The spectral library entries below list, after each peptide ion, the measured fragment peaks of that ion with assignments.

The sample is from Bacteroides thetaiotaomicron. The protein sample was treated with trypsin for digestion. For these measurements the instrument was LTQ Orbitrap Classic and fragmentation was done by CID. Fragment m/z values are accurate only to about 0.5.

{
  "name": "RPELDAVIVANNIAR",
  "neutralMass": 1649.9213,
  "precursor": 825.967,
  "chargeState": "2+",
  "data": [[254.17, 2], [365.29, 1], [383.45, 1], [473.46, 2, "y4"], [496.49, 2], [593.39, 4, "b5-H2O"], [594.37, 4, "b5-NH3"], [601.40, 2], [611.43, 26, "b5"], [612.46, 4, "b5 isotope"], [647.26, 2], [648.48, 1], [658.42, 1, "y6"], [682.32, 1], [700.34, 3], [705.51, 2], [757.49, 2, "y7"], [762.00, 2], [764.63, 1], [765.77, 1], [767.88, 1], [781.58, 2, "b7"], [793.18, 1], [795.01, 3], [796.45, 5], [797.14, 4], [799.75, 2], [803.55, 1], [804.75, 1], [807.24, 2], [808.45, 9], [809.26, 7], [813.69, 2], [814.36, 1], [816.14, 5], [817.46, 100, "prec-H2O++"], [858.34, 2], [870.64, 2, "y8"], [879.01, 3], [888.56, 2], [894.53, 3, "b8"], [937.51, 3], [945.17, 1], [969.67, 1], [973.18, 1], [992.21, 1], [993.66, 3, "b9"], [994.64, 1, "b9 isotope"], [1040.70, 29, "y10"], [1041.71, 12, "y10 isotope"], [1064.64, 2, "b10"], [1127.91, 2], [1155.68, 1], [1156.70, 1], [1163.71, 3], [1179.75, 2], [1268.82, 4, "y12"], [1269.68, 2, "y12 isotope"], [1397.75, 7, "y13"], [1398.82, 2, "y13 isotope"], [1476.82, 3], [1477.89, 1], [1494.92, 4, "y14"], [1495.76, 2, "y14 isotope"]]
}
Confidence: 99%

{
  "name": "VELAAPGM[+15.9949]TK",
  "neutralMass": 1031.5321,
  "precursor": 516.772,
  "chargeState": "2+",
  "data": [[175.21, 1], [183.20, 1], [201.18, 7, "a2"], [229.13, 32, "b2"], [310.59, 1], [314.26, 1], [342.18, 16, "b3"], [353.21, 2], [367.16, 3], [371.35, 2], [385.29, 7, "a4"], [395.25, 1], [402.78, 15, "y8++"], [413.29, 17, "b4"], [415.49, 6], [438.09, 1], [439.31, 2], [441.19, 1], [452.27, 2, "y4"], [456.31, 9, "a5"], [457.69, 2], [466.26, 4, "b5-H2O"], [467.29, 2], [472.51, 1], [484.23, 53, "b5"], [485.51, 1], [486.52, 1], [488.98, 1], [494.63, 2], [498.69, 7], [499.42, 5], [500.60, 2], [501.54, 1], [504.25, 3], [507.24, 11], [507.95, 30, "prec-H2O++"], [508.84, 1], [531.32, 4, "y5-H2O"], [549.33, 100, "y5"], [581.40, 2, "b6"], [602.51, 1], [620.46, 48, "y6"], [673.37, 2, "y7-H2O"], [691.37, 52, "y7"], [785.55, 2], [786.50, 1], [804.45, 85, "y8"], [818.26, 4], [885.56, 1], [886.49, 3, "b9"], [933.45, 2]]
}
Confidence: 99%

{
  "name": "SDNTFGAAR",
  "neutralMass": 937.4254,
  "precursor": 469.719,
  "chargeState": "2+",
  "data": [[157.07, 1], [175.15, 2], [203.09, 3, "b2"], [246.29, 4, "y2"], [249.28, 3], [277.13, 5], [306.39, 1], [317.34, 3, "y3"], [359.87, 5, "y7-H2O++"], [368.77, 3, "y7++"], [374.37, 25, "y4"], [383.96, 1], [390.25, 1], [400.19, 4, "b4-H2O"], [417.71, 2], [418.33, 10, "b4"], [424.43, 1], [438.72, 2], [439.64, 2], [447.20, 1], [447.97, 1], [452.01, 24], [453.04, 1], [460.66, 100, "prec-H2O++"], [461.42, 19], [521.41, 20, "y5"], [529.19, 1], [530.21, 2], [537.37, 1], [547.24, 9, "b5-H2O"], [548.23, 2], [565.28, 9, "b5"], [589.44, 2], [622.39, 8], [623.52, 1], [660.42, 14], [661.49, 5], [662.53, 1], [675.34, 2, "b7-H2O"], [676.42, 3, "b7-NH3"], [693.30, 1], [736.50, 13, "y7"], [738.42, 2], [739.45, 1], [747.46, 1], [764.30, 1]]
}
Confidence: 99%

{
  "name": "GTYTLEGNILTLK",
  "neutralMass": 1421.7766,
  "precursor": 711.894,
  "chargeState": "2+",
  "data": [[260.21, 5, "y2"], [361.32, 75, "y3"], [405.19, 3, "b4-H2O"], [423.15, 6, "b4"], [469.36, 5], [474.40, 30, "y4"], [490.26, 4], [500.32, 14], [518.25, 31, "b5-H2O"], [536.38, 18, "b5"], [587.47, 5, "y5"], [623.77, 4], [629.37, 8], [632.93, 20, "y11++"], [644.55, 6], [647.33, 33, "b6-H2O"], [648.46, 6, "b6-H2O isotope"], [663.52, 3], [665.29, 32, "b6"], [671.96, 4], [680.87, 19], [683.75, 3], [686.11, 6], [689.48, 5], [690.58, 4], [693.43, 14], [694.27, 27], [695.61, 3], [699.68, 9], [701.73, 18], [702.93, 70, "prec-H2O++"], [703.71, 5], [735.57, 8], [757.95, 10], [758.56, 67, "y7"], [795.22, 3], [819.48, 4, "b8-NH3"], [836.36, 4, "b8"], [837.44, 4], [838.47, 13], [851.33, 3], [866.82, 6], [869.68, 4, "y8-H2O"], [870.48, 4, "y8-NH3"], [876.14, 6], [887.55, 100, "y8"], [914.67, 4], [926.69, 3], [931.37, 10], [932.42, 11, "b9-NH3"], [949.44, 19, "b9"], [1000.71, 25, "y9"], [1009.48, 5], [1027.47, 5], [1044.50, 33, "b10-H2O"], [1045.49, 29], [1062.49, 91, "b10"], [1101.72, 18, "y10"], [1145.61, 7, "b11-H2O"], [1146.51, 3, "b11-H2O isotope"], [1163.46, 15], [1258.55, 13], [1259.59, 5], [1276.52, 17]]
}
Confidence: 99%

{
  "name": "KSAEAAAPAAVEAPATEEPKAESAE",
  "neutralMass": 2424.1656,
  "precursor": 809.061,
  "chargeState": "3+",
  "data": [[322.25, 3], [434.81, 3, "b10++"], [484.44, 9, "b11++"], [532.38, 4], [539.18, 4], [547.47, 2], [548.97, 16, "b12++"], [550.36, 4], [558.35, 4, "b6"], [575.38, 2, "b13-H2O++"], [584.39, 33, "b13++"], [585.05, 5], [610.33, 3], [620.93, 10, "y12-H2O++"], [629.78, 39, "y12++"], [630.49, 7], [632.91, 2, "b14++"], [645.38, 4], [665.42, 9, "y13++"], [668.53, 11, "b15++"], [694.45, 12], [707.49, 8], [710.12, 3], [711.30, 2], [719.08, 20, "b16++"], [730.51, 25], [731.45, 28, "y7"], [732.50, 5, "y7 isotope"], [736.55, 7], [748.21, 6], [754.19, 100], [755.15, 5], [760.23, 30, "b24+++"], [774.63, 11, "b17-H2O++"], [783.59, 41, "b17++"], [790.39, 3], [791.52, 11], [792.50, 3], [797.32, 10], [842.55, 3], [848.14, 60, "b18++"], [860.47, 23, "y8"], [861.57, 3, "y8 isotope"], [868.51, 6, "b10"], [898.94, 4, "y18++"], [960.85, 6], [967.57, 4, "b11"], [989.50, 11, "y9"], [990.55, 3, "y9 isotope"], [996.25, 13, "b21++"], [1060.84, 80, "b22++"], [1090.61, 9, "y10"], [1093.58, 5], [1095.32, 18, "b23-H2O++"], [1096.59, 6, "b12"], [1104.35, 43, "b23++"], [1139.84, 76, "b24++"], [1167.62, 21, "b13"], [1168.70, 8, "b13 isotope"], [1240.58, 8], [1241.53, 3], [1258.66, 25, "y12"], [1259.75, 7, "y12 isotope"], [1329.68, 3, "y13"]]
}
Confidence: 99%